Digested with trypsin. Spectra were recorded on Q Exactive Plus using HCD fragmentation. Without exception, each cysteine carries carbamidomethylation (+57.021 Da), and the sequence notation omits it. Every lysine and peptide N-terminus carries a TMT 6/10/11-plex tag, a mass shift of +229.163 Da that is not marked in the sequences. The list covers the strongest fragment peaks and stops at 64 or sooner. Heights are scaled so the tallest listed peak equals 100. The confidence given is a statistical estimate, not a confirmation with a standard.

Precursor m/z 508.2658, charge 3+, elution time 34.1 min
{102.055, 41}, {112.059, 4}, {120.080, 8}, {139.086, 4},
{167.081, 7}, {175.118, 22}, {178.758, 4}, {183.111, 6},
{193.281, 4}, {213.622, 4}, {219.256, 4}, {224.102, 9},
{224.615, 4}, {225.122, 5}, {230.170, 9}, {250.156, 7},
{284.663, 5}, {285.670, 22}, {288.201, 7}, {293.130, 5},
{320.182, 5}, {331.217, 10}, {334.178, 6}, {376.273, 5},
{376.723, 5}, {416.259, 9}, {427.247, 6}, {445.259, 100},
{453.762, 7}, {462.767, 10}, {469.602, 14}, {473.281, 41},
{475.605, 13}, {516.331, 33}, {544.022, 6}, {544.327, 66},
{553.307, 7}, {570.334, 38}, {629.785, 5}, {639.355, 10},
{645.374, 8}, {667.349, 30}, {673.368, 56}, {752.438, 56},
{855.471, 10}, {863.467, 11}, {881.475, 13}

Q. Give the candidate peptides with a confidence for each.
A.
- TNVELS[+79.9663]PGQLR [99%]

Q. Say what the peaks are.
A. immonium E = 102.06, y1 = 175.12, cleaved tag = 230.17, y5²⁺ = 285.67, y2 = 288.20, y6-H3PO4²⁺ = 320.18, b1 = 331.22, y7-H3PO4²⁺ = 376.72, y3 = 416.26, b2-H2O = 427.25, b2 = 445.26, y4 = 473.28, p-H3PO4³⁺ = 475.61, a3 = 516.33, b3 = 544.33, y5-NH3 = 553.31, y5 = 570.33, y6-H3PO4 = 639.36, a4 = 645.37, b4 = 673.37, y7-H3PO4 = 752.44, b6-H3PO4 = 855.47, y8-H3PO4 = 881.48